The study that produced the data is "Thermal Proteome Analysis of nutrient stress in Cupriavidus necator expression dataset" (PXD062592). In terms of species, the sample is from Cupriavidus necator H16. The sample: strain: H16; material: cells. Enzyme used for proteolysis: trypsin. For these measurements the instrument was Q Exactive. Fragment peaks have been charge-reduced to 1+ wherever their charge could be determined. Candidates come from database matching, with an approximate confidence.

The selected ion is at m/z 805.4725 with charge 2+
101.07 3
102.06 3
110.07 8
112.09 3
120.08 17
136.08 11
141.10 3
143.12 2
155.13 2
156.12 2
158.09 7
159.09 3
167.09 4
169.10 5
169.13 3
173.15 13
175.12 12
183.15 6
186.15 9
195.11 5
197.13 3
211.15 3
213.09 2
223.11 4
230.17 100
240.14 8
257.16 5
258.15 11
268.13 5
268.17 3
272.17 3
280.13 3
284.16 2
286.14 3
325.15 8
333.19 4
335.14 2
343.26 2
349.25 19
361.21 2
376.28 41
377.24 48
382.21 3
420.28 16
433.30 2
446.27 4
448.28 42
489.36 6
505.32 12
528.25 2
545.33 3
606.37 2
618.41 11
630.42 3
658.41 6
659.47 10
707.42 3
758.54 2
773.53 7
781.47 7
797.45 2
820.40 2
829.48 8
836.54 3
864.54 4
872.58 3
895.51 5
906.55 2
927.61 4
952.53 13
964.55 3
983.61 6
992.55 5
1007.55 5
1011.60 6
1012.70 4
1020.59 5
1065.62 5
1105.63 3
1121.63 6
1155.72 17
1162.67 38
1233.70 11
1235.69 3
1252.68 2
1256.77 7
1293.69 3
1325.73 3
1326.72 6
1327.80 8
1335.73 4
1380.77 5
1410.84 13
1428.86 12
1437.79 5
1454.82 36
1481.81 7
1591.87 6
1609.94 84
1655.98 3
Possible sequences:
- [TMT6plex]-FAPLGNYLEK[TMT6plex] | 99%
Chemical formula: C71[13C]8H122N14[15N]2O19 | Theoretical neutral mass: 1608.9281 Da | Precursor mass error: +1.4 ppm | Bonds covered: 9 of 9 | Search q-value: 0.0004 | Residues the ladder does not order: none
Assigned peaks: E immonium at 102.06; F immonium at 120.08; Y immonium at 136.08; intact tag at 230.17; int. PLG at 268.17; int. GNY at 335.14; a1 at 349.25; y1 at 376.28; b1 at 377.24; int. PLGN at 382.21; a2 at 420.28; b2 at 448.28; y2 at 505.32; b3 at 545.33; y3 at 618.41; a4 at 630.42; b4 at 658.41; y4 at 781.47; b6 at 829.48; y5 at 895.51; y6 at 952.53; a7 at 964.55; b7 at 992.55; y7 at 1065.62; b8 at 1105.63; y8 at 1162.67; y9 at 1233.70; precursor at 1609.94